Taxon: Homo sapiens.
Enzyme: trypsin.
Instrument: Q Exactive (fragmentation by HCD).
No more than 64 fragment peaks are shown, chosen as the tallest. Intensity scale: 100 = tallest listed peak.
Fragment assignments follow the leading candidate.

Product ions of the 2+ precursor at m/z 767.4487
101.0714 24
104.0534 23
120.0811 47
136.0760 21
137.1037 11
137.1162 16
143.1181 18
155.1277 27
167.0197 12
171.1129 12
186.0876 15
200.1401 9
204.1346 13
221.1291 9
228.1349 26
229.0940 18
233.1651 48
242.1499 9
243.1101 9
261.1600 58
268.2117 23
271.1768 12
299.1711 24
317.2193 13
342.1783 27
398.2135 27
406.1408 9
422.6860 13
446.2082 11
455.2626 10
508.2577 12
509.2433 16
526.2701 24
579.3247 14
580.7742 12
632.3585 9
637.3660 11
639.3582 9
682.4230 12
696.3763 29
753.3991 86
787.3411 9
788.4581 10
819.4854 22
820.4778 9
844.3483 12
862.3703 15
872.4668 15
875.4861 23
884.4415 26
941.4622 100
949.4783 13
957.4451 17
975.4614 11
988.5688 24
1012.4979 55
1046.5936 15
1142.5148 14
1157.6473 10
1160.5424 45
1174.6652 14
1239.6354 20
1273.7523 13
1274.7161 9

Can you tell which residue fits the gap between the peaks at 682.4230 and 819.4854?
The residue matching the gap of 137.0624 is histidine (H), residue mass 137.0589.

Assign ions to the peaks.
155.1277 (y1), 268.2117 (y2), 682.4230 (y6), 819.4854 (y7), 1046.5936 (y9), 1174.6652 (y10), 1273.7523 (y11), 637.3660 (y11(2+)), 261.1600 (b2), 137.1162 (y1-H2O), 1157.6473 (y10-NH3), 579.3247 (y10-NH3(2+)), 233.1651 (a2), 342.1783 (int VQN), 455.2626 (int LVQN), 101.0714 (imm Q), 120.0811 (imm F)

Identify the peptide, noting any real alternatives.
1) FLVQNIHTLAELK(+8)	99%

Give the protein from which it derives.
Ribosome biogenesis protein BRX1 homolog (BRIX1, Q8TDN6), residues 141 to 153.

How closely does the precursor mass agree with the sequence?
Since the calculated m/z is 767.4476, the error works out to +1.5 ppm.